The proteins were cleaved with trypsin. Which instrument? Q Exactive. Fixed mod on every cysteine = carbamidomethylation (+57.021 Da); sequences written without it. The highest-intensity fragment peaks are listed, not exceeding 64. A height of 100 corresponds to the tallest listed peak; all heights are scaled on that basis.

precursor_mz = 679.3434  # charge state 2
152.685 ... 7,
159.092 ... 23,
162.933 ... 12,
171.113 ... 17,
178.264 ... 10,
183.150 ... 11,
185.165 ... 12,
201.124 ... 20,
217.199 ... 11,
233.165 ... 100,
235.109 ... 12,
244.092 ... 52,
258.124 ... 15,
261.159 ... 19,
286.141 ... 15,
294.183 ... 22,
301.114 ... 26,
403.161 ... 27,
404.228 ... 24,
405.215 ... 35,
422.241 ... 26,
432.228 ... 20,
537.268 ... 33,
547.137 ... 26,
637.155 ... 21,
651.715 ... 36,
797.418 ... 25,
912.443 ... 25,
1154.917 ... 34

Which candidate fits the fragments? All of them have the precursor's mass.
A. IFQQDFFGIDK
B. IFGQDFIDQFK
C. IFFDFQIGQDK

The answer is B. Matching the b and y ions to the spectrum gives 1 for A, 6 for B and 1 for C.

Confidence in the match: very high, 99%
Fragment matches: 233.165 -> a2, 405.215 -> y3-NH3, 537.268 -> y4, 301.114 -> internal GQD, 422.241 -> y3, 912.443 -> y7, 797.418 -> y6, 404.228 -> y3-H2O, 294.183 -> y2, 261.159 -> b2